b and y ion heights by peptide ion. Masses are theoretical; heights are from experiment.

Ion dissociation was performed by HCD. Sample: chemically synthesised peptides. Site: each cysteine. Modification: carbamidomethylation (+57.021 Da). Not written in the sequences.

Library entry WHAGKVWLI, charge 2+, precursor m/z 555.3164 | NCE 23
m/z 132.10: 325 (y1)
m/z 245.19: 244 (y2)
m/z 324.15: 923 (b2)
m/z 395.18: 151 (b3)
m/z 462.28: 517 (y8²⁺)
m/z 489.77: 826 (b8²⁺)
m/z 715.45: 263 (y6)
m/z 786.49: 999 (y7)
m/z 865.45: 122 (b7)

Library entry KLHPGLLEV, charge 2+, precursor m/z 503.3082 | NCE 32
m/z 118.09: 583 (y1)
m/z 242.19: 125 (b2)
m/z 247.13: 143 (y2)
m/z 267.16: 72 (b5²⁺)
m/z 323.71: 325 (b6²⁺)
m/z 360.21: 45 (y3)
m/z 379.25: 869 (b3)
m/z 380.25: 482 (b7²⁺)
m/z 444.77: 410 (b8²⁺)
m/z 533.32: 162 (b5)
m/z 627.37: 472 (y6)
m/z 646.40: 864 (b6)
m/z 759.49: 999 (b7)
m/z 764.43: 65 (y7)
m/z 888.53: 660 (b8)

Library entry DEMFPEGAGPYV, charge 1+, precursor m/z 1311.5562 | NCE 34
m/z 245.08: 558 (b2)
m/z 281.15: 97 (y2)
m/z 376.12: 473 (b3)
m/z 378.20: 434 (y3)
m/z 435.22: 340 (y4)
m/z 523.19: 72 (b4)
m/z 563.28: 198 (y6)
m/z 789.38: 999 (y8)
m/z 877.34: 83 (b8)
m/z 936.45: 128 (y9)

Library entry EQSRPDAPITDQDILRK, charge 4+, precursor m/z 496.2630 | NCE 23
m/z 147.11: 9 (y1)
m/z 258.11: 16 (b2)
m/z 265.19: 32 (y4²⁺)
m/z 303.21: 7 (y2)
m/z 322.71: 6 (y5²⁺)
m/z 330.19: 7 (y8³⁺)
m/z 357.16: 4 (b6²⁺)
m/z 386.74: 53 (y6²⁺)
m/z 392.68: 5 (b7²⁺)
m/z 400.23: 733 (y10³⁺)
m/z 416.30: 33 (y3)
m/z 423.91: 30 (y11³⁺)
m/z 441.21: 12 (b8²⁺)
m/z 444.25: 43 (y7²⁺)
m/z 494.60: 113 (y13³⁺)
m/z 494.77: 334 (y8²⁺)
m/z 497.75: 8 (b9²⁺)
m/z 501.24: 5 (b4)
m/z 529.38: 21 (y4)
m/z 546.64: 152 (y14³⁺)
m/z 548.28: 5 (b10²⁺)
m/z 551.32: 254 (y9²⁺)
m/z 575.65: 524 (y15³⁺)
m/z 599.84: 999 (y10²⁺)
m/z 605.79: 4 (b11²⁺)
m/z 618.33: 40 (y16³⁺)
m/z 635.36: 92 (y11²⁺)
m/z 644.41: 27 (y5)
m/z 692.88: 32 (y12²⁺)
m/z 727.33: 4 (b13²⁺)
m/z 741.40: 134 (y13²⁺)
m/z 772.47: 16 (y6)
m/z 784.36: 18 (b7)
m/z 887.49: 15 (y7)
m/z 988.54: 30 (y8)
m/z 994.50: 4 (b9)

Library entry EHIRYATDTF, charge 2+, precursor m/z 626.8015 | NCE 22
m/z 166.09: 236 (y1)
m/z 267.11: 195 (b2)
m/z 267.13: 350 (y2)
m/z 380.19: 118 (b3)
m/z 382.16: 74 (y3)
m/z 385.70: 20 (b6²⁺)
m/z 436.22: 79 (b7²⁺)
m/z 483.21: 78 (y4)
m/z 493.74: 419 (b8²⁺)
m/z 536.29: 65 (b4)
m/z 544.26: 999 (b9²⁺)
m/z 554.25: 27 (y5)
m/z 562.28: 148 (y9²⁺)
m/z 699.36: 56 (b5)
m/z 717.31: 46 (y6)
m/z 770.39: 219 (b6)
m/z 871.44: 144 (b7)
m/z 873.41: 203 (y7)
m/z 986.47: 729 (b8)
m/z 986.49: 729 (y8)
m/z 1087.52: 208 (b9)

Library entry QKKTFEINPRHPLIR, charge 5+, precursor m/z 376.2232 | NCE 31
m/z 175.12: 775 (y1)
m/z 249.67: 999 (y4²⁺)
m/z 257.16: 39 (b2)
m/z 288.20: 777 (y2)
m/z 396.25: 21 (y6²⁺)
m/z 401.29: 992 (y3)
m/z 415.58: 31 (y10³⁺)
m/z 444.78: 276 (y7²⁺)
m/z 464.60: 56 (y11³⁺)
m/z 498.34: 311 (y4)
m/z 501.80: 219 (y8²⁺)
m/z 558.34: 206 (y9²⁺)
m/z 622.86: 192 (y10²⁺)
m/z 635.40: 48 (y5)
m/z 696.40: 43 (y11²⁺)

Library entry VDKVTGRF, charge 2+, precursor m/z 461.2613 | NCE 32
m/z 166.09: 74 (y1)
m/z 215.10: 64 (b2)
m/z 343.20: 121 (b3)
m/z 354.21: 276 (y6²⁺)
m/z 379.21: 132 (y3)
m/z 411.73: 353 (y7²⁺)
m/z 442.27: 80 (b4)
m/z 480.26: 898 (y4)
m/z 579.32: 999 (y5)
m/z 707.42: 204 (y6)
m/z 822.45: 295 (y7)

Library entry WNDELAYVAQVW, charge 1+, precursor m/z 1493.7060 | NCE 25
m/z 416.16: 62 (b3)
m/z 432.22: 43 (y3)
m/z 545.20: 78 (b4)
m/z 602.33: 61 (y5)
m/z 658.28: 114 (b5)
m/z 729.32: 218 (b6)
m/z 765.39: 169 (y6)
m/z 892.38: 479 (b7)
m/z 991.45: 799 (b8)
m/z 1062.49: 452 (b9)
m/z 1190.55: 839 (b10)
m/z 1289.62: 999 (b11)